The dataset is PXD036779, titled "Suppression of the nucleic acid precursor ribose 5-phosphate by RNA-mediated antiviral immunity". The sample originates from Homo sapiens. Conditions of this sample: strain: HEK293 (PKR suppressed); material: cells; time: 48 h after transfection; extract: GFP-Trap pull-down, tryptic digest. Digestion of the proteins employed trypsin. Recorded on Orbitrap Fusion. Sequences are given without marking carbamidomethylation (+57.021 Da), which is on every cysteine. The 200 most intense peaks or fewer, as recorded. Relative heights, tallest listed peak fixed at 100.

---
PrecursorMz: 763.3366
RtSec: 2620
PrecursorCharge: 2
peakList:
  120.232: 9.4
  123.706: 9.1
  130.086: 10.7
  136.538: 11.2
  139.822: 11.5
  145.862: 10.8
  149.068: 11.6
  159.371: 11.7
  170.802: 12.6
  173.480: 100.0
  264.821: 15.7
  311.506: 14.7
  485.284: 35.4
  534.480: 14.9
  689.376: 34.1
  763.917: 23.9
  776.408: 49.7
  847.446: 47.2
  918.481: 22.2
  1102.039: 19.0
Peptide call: WNM[Oxidation]CAPMCKRR
Estimated probability: 55%
Labelled peaks:
mz,ion
847.446,y6
918.481,y7